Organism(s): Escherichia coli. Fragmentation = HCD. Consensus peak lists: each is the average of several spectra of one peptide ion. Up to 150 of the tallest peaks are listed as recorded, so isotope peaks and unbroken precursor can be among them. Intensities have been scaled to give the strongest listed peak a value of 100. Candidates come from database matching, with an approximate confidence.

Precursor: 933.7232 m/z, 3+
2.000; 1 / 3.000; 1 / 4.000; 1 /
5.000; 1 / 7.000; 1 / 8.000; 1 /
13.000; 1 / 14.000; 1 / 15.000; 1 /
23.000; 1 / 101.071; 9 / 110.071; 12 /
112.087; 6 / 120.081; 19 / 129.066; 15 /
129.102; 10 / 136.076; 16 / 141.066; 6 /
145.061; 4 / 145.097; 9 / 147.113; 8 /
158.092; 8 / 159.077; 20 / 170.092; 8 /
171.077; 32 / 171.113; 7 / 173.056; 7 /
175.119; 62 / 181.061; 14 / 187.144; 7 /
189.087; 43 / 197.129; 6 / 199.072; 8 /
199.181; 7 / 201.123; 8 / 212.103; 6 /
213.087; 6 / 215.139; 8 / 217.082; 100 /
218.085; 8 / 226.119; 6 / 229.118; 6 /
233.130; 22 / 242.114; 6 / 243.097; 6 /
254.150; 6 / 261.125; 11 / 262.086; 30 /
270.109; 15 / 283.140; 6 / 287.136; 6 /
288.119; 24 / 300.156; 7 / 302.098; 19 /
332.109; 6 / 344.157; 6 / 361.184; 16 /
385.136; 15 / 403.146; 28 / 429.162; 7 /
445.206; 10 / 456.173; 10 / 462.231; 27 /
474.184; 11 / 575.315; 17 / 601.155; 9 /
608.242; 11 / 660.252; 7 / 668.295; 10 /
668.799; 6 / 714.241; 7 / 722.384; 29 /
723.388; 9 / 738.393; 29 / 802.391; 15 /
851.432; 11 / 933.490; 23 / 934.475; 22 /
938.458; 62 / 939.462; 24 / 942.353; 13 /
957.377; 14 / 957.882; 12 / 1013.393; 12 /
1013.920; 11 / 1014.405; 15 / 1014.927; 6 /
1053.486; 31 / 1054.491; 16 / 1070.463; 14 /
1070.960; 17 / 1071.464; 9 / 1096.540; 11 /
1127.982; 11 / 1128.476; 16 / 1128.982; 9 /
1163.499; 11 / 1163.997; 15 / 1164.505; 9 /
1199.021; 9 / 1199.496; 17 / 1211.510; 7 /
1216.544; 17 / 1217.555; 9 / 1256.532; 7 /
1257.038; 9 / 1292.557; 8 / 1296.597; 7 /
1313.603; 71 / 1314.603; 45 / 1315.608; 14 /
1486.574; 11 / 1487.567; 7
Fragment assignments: 175.119 = y1; 361.184 = y3; 462.231 = y4; 575.315 = y5; 722.384 = y6; 851.432 = y7; 938.458 = y8; 1053.486 = y9; 1216.544 = y10; 1313.603 = y11; 957.377 = y16(2+); 1013.920 = y17(2+); 1070.463 = y18(2+); 1127.982 = y19(2+); 1163.499 = y20(2+); 1199.021 = y21(2+); 1256.532 = y22(2+); 217.082 = b2; 288.119 = b3; 403.146 = b4; 474.184 = b5; 660.252 = b7; 1211.510 = b12; 1486.574 = b14; 158.092 = y1-NH3; 287.136 = y2-NH3; 344.157 = y3-NH3; 445.206 = y4-NH3; 199.072 = b2-H2O; 270.109 = b3-H2O; 385.136 = b4-H2O; 456.173 = b5-H2O; 189.087 = a2; 141.066 = TG-H2O internal; 159.077 = TG internal; 187.144 = IT-CO internal; 197.129 = IT-H2O internal; 201.123 = DL-CO internal; 213.087 = DP internal; 215.139 = IT internal; 229.118 = DL internal; 233.130 = PY-CO internal; 261.125 = PY internal; 300.156 = ADL internal; 302.098 = DAD internal; 332.109 = DSE internal; 112.087 = imm R-NH3; 120.081 = imm F; 136.076 = imm Y; 218.085 = b2 iso1; 723.388 = y6 iso1; 939.462 = y8 iso1; 957.882 = y16(2+) iso1; 1014.405 = y17(2+) iso1; 1054.491 = y9 iso1; 1070.960 = y18(2+) iso1; 1071.464 = y18(2+) iso2; 1128.476 = y19(2+) iso1; 1128.982 = y19(2+) iso2; 1163.997 = y20(2+) iso1; 1164.505 = y20(2+) iso2; 1217.555 = y10 iso1; 1257.038 = y22(2+) iso1; 1314.603 = y11 iso1; 1315.608 = y11 iso2; 1487.567 = b14 iso1
First choice: TDADAADLITSDC(cam)DPYDSEFITGER with a sodium ion in place of a proton (+21.982 Da) (unlocalised)
Certainty: 99%